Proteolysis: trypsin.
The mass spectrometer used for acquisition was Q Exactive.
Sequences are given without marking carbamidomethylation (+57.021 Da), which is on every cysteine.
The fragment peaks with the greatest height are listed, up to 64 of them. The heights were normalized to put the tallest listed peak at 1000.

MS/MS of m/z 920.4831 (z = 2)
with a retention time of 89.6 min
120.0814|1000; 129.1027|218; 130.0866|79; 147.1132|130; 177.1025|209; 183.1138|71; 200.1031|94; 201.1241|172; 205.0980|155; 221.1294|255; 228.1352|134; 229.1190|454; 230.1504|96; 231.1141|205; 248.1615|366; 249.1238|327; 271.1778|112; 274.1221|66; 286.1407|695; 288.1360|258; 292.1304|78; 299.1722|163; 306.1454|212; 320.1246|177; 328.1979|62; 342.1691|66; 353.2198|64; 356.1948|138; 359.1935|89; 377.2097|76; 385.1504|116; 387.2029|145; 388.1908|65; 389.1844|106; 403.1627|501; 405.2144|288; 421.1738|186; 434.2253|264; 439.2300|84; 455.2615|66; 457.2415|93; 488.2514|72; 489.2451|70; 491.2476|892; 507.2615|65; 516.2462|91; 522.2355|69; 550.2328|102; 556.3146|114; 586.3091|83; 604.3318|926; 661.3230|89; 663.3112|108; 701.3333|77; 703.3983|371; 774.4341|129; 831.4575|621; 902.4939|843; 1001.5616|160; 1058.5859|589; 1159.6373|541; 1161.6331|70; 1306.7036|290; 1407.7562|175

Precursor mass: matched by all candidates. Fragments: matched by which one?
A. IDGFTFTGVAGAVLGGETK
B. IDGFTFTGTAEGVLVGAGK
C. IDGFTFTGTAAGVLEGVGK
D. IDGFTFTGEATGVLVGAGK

A. Ion matches (b and y): 16 for A, 8 for B, 8 for C and 8 for D.

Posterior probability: 99%
Peak annotations:
147.11 y1+
248.16 y2+
434.23 y4+
491.25 y5+
604.33 y6+
703.40 y7+
774.43 y8+
831.46 y9+
902.49 y10+
1001.56 y11+
1058.59 y12+
1159.64 y13+
1306.70 y14+
1407.76 y15+
229.12 b2+
286.14 b3+
129.10 y1-H2O+
130.09 y1-NH3+
230.15 y2-H2O+
359.19 y3-H2O+
516.25 b5-H2O+
663.31 b6-H2O+
201.12 a2+
177.10 int. GF-CO
200.10 int. AGA
205.10 int. GF
221.13 int. FT-CO
228.14 int. GVA
231.11 int. FT-H2O
249.12 int. FT
288.14 int. GFT-H2O
299.17 int. VAGA
306.15 int. GFT
320.12 int. DGF
405.21 int. FTGV
421.17 int. DGFT
120.08 imm F